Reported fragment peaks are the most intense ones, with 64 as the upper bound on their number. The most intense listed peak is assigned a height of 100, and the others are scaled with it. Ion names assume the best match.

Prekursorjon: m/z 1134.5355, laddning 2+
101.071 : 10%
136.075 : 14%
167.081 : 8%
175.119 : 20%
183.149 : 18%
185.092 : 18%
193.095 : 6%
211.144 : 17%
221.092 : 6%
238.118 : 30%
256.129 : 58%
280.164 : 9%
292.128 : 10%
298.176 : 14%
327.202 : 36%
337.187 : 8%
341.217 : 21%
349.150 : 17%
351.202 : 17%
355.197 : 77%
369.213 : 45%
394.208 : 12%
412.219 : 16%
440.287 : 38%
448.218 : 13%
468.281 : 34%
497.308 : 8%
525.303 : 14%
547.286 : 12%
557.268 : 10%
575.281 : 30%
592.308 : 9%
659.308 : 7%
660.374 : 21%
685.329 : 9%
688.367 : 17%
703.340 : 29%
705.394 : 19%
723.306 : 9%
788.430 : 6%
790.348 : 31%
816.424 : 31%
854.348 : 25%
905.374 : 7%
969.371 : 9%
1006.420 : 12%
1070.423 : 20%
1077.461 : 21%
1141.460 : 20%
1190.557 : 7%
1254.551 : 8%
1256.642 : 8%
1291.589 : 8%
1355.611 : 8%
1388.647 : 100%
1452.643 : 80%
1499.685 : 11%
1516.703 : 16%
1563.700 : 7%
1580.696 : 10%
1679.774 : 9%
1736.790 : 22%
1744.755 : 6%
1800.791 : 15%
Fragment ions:
m/z 1388.647: y(13)-CH4SO
m/z 1452.643: y(13)
m/z 355.197: internal PSAV
m/z 256.129: internal PSA
m/z 369.213: b(4)
m/z 440.287: a(5)
m/z 468.281: b(5)
m/z 790.348: y(7)-CH4SO
m/z 816.424: b(8)
m/z 575.281: internal PSAVGY
m/z 238.118: internal PSA-H2O
m/z 854.348: y(7)
m/z 1736.790: y(16)-CH4SO
m/z 660.374: a(7)
m/z 1077.461: y(10)-CH4SO
m/z 341.217: a(4)
m/z 1141.460: y(10)
m/z 1070.423: y(9)
m/z 175.119: y(1)
m/z 183.149: a(2)
m/z 349.150: internal GYQ
m/z 688.367: b(7)
m/z 211.144: b(2)
m/z 351.202: b(4)-H2O
m/z 412.219: internal PSAVG
m/z 1516.703: y(14)-CH4SO
m/z 1800.791: y(16)
m/z 525.303: b(6)
m/z 136.075: immonium Y
m/z 298.176: b(3)
m/z 448.218: internal VGYQ
m/z 1006.420: y(9)-CH4SO
m/z 1580.696: y(14)
m/z 101.071: immonium Q
m/z 723.306: y(6)
m/z 280.164: b(3)-H2O
m/z 969.371: y(8)
m/z 1679.774: y(15)-CH4SO
m/z 1291.589: y(12)-CH4SO
m/z 497.308: a(6)
m/z 1254.551: y(11)
m/z 905.374: y(8)-CH4SO
m/z 659.308: y(6)-CH4SO
m/z 788.430: a(8)
Candidates, best first:
1. IPSAVGYQPTLATDMGSM[Oxidation]QER 95%
Precursor error: +0.1 ppm; Explained intensity: 81%; Bonds covered: 14 of 20; Residues whose order the peaks leave open: I1-P2, P9-T10, G16-E20

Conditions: Species: Drosophila melanogaster. The peptides come from proteins digested with trypsin. Mass spectrometer: Q Exactive. Fragmentation method: HCD.